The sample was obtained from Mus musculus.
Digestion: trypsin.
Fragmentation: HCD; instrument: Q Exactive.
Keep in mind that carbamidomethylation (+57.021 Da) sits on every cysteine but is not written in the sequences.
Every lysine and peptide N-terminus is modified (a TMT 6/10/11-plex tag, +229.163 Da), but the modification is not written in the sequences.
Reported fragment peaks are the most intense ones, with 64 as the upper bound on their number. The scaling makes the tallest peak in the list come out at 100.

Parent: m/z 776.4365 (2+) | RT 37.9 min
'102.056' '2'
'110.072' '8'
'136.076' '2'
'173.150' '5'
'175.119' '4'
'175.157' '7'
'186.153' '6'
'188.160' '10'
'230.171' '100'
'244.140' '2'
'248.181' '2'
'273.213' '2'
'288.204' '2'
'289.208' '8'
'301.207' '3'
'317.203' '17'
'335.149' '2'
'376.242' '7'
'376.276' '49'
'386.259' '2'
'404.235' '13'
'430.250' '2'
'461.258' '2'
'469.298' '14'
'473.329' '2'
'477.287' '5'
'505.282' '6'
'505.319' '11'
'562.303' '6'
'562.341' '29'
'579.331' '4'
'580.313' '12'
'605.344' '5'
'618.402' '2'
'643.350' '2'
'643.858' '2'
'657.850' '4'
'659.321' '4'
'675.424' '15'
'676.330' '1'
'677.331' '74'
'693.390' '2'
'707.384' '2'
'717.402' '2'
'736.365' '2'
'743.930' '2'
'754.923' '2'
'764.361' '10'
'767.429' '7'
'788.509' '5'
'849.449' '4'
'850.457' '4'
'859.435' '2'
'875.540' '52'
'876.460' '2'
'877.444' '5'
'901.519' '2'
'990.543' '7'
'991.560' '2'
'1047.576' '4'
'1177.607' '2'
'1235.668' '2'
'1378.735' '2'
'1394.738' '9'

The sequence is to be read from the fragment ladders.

From precursor m/z 776.4365 and charge 2+, the neutral mass comes to 1550.858 Da.

y ions read from the C-terminal end; the starting point is water plus a proton (19.018):
y1 376.276: +357.258 = K(+229.16)
y2 505.319: +129.043 = E
y3 562.341: +57.022 = G
y4 675.424: +113.083 = L/I
y5 788.509: +113.085 = L/I
y6 875.540: +87.031 = S
y 1235.668: +360.128 = an unassigned stretch
Delta mass, final y ion to intact peptide (MH+): 316.20 = S with the terminal +229.16

b ladder as read from the N-terminus, with a proton (1.007) as the base:
b1 317.203: +316.196 = S with the terminal +229.16
b2 404.235: +87.032 = S
b3 505.282: +101.047 = T
b4 562.303: +57.021 = G
b5 677.331: +115.028 = a mass that would fit D
b6 764.361: +87.030 = S
b7 877.444: +113.083 = L/I

That gives SSTG<115.028>SLLGEK; these steps do not settle the rest. Read L as L or I.

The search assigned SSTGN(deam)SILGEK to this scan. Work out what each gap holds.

The gap of 115.028 is N(deam), calculated 115.027.
Peptide mass: 1550.856 Da (calculated).

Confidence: 99%
Matched peaks:
- tag ion, 230.17
- b5+, 677.33
- y6+, 875.54
- y1+, 376.28
- y3+, 562.34
- b1+, 317.20
- y4+, 675.42
- b2+, 404.24
- y2+, 505.32
- b6+, 764.36
- a1+, 289.21
- a2+, 376.24
- p-H2O++, 767.43
- b3+, 505.28
- b4+, 562.30
- y5+, 788.51
- b7+, 877.44
- a3+, 477.29
- a7+ isotope, 850.46
- a7+, 849.45
- b5-H2O+, 659.32
- a6+, 736.37
- b7-H2O+, 859.44
- y10+, 1235.67
- E immonium, 102.06